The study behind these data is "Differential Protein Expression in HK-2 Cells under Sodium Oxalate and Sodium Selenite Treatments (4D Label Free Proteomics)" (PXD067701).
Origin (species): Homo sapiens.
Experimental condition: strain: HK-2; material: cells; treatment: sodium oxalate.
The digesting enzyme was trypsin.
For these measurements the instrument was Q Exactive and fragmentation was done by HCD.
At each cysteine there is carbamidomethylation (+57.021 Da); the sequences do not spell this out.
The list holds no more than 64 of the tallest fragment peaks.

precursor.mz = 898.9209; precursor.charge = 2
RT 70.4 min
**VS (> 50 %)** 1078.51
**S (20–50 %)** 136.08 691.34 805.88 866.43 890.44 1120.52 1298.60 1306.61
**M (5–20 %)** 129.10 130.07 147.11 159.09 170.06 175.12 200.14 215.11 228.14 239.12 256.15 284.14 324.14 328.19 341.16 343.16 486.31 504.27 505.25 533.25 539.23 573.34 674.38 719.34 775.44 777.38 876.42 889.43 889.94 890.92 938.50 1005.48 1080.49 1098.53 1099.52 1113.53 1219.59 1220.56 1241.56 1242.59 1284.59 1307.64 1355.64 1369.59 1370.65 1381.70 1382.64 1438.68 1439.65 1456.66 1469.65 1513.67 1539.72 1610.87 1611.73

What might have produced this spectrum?
WPGSAGYPDFTNPTMR
ID confidence: confident

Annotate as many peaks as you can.
136.08 immonium Y, 159.09 immonium W, 175.12 y1, 256.15 a2, 284.14 b2, 341.16 b3, 504.27 y4, 805.88 y15++, 866.43 y7, 1078.51 y9, 1241.56 y10, 1298.60 y11, 1438.68 y13-H2O, 1439.65 y13-NH3, 1456.66 y13, 1513.67 y14

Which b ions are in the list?
b2 and b3.